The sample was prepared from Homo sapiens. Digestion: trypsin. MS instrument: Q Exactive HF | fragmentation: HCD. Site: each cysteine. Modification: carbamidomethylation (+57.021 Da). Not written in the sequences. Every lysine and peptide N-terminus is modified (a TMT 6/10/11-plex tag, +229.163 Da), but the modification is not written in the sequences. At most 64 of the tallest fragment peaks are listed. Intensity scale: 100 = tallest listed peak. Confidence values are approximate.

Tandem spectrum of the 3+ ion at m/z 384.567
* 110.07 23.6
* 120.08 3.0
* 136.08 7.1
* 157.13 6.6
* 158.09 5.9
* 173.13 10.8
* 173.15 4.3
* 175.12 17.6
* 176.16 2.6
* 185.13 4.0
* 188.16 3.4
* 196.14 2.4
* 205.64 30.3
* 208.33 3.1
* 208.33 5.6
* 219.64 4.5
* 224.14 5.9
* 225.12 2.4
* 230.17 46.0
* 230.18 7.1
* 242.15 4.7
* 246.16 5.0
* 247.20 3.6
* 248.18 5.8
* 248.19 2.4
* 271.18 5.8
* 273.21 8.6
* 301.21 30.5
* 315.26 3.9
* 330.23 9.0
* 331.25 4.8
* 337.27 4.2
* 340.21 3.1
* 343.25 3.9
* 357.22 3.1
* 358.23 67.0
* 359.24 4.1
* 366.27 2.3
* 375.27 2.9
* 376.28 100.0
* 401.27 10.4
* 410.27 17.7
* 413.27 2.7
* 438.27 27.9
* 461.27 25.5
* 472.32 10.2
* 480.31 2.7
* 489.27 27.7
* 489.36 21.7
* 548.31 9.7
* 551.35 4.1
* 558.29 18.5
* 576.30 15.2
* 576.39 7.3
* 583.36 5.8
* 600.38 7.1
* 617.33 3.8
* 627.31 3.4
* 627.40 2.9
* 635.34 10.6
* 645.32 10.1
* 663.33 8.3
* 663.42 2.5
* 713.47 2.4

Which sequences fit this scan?
AGMSSLK (confident, 99%)

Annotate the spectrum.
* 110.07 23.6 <n/a>
* 120.08 3.0 <n/a>
* 136.08 7.1 <n/a>
* 157.13 6.6 <n/a>
* 158.09 5.9 <n/a>
* 173.13 10.8 <n/a>
* 173.15 4.3 <n/a>
* 175.12 17.6 <n/a>
* 176.16 2.6 <n/a>
* 185.13 4.0 <n/a>
* 188.16 3.4 <n/a>
* 196.14 2.4 <n/a>
* 205.64 30.3 <n/a>
* 208.33 3.1 <n/a>
* 208.33 5.6 <n/a>
* 219.64 4.5 <n/a>
* 224.14 5.9 <n/a>
* 225.12 2.4 <n/a>
* 230.17 46.0 <tag ion>
* 230.18 7.1 <n/a>
* 242.15 4.7 <n/a>
* 246.16 5.0 <n/a>
* 247.20 3.6 <n/a>
* 248.18 5.8 <n/a>
* 248.19 2.4 <n/a>
* 271.18 5.8 <n/a>
* 273.21 8.6 <a(1)>
* 301.21 30.5 <b(1)>
* 315.26 3.9 <n/a>
* 330.23 9.0 <a(2)>
* 331.25 4.8 <n/a>
* 337.27 4.2 <n/a>
* 340.21 3.1 <n/a>
* 343.25 3.9 <n/a>
* 357.22 3.1 <n/a>
* 358.23 67.0 <b(2)>
* 359.24 4.1 <n/a>
* 366.27 2.3 <n/a>
* 375.27 2.9 <n/a>
* 376.28 100.0 <y(1)>
* 401.27 10.4 <n/a>
* 410.27 17.7 <n/a>
* 413.27 2.7 <n/a>
* 438.27 27.9 <n/a>
* 461.27 25.5 <a(3)>
* 472.32 10.2 <n/a>
* 480.31 2.7 <n/a>
* 489.27 27.7 <b(3)>
* 489.36 21.7 <y(2)>
* 548.31 9.7 <a(4)>
* 551.35 4.1 <n/a>
* 558.29 18.5 <b(4)-H2O>
* 576.30 15.2 <b(4)>
* 576.39 7.3 <y(3)>
* 583.36 5.8 <n/a>
* 600.38 7.1 <n/a>
* 617.33 3.8 <n/a>
* 627.31 3.4 <n/a>
* 627.40 2.9 <n/a>
* 635.34 10.6 <a(5)>
* 645.32 10.1 <b(5)-H2O>
* 663.33 8.3 <b(5)>
* 663.42 2.5 <y(4)>
* 713.47 2.4 <n/a>
Another precursor seems to contribute: AHLGALLAR/3 at m/z 384.25, with y(1) 175.12, y(2) 246.16, y(3) 359.24, b(2) 438.27, y(4) 472.32, b(3) 551.35, y(6) 600.38, y(7) 713.47